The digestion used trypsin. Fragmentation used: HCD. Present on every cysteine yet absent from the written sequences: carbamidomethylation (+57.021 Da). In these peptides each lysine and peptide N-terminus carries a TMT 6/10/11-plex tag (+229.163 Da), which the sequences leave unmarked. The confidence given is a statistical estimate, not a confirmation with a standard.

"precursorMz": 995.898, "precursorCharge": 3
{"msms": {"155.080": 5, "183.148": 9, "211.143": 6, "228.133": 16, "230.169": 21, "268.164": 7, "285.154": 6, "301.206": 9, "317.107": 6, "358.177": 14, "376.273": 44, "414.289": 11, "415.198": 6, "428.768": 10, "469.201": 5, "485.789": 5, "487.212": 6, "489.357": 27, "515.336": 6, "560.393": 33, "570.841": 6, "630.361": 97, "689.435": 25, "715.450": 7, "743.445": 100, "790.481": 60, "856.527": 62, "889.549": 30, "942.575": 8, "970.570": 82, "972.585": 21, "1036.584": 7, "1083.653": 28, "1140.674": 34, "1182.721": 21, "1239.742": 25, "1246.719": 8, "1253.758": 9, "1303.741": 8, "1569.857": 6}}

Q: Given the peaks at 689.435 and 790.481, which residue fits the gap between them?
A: Observed difference: 101.046. Matching residue: threonine (T). Residue mass: 101.048.

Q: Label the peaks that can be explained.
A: 155.080 int(GP); 183.148 int(PL-CO); 211.143 int(PL); 228.133 int(IN); 230.169 tag ion; 268.164 int(LGP); 285.154 int(NIG); 301.206 b1; 317.107 int(GGSD); 358.177 int(PLM[Oxidation]); 376.273 y1; 414.289 b2; 415.198 int(GPLM[Oxidation]); 489.357 y2; 515.336 b3; 560.393 y3; 630.361 b4; 689.435 y4; 715.450 a5; 743.445 b5; 790.481 y5; 856.527 b6; 889.549 y6; 942.575 a7; 970.570 b7; 972.585 y7-CH4SO; 1036.584 y7; 1083.653 b8; 1140.674 b9; 1182.721 y9-CH4SO; 1239.742 y10-CH4SO; 1246.719 y9; 1253.758 b10; 1303.741 y10; 1569.857 b14

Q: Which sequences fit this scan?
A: {"AITDIINIGIGGSDLGPLM[Oxidation]VTEALK": "secure, 98%"}

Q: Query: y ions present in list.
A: y1, y2, y3, y4, y5, y6, y7, y9 and y10.

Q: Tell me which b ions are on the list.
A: b1, b2, b3, b4, b5, b6, b7, b8, b9, b10 and b14.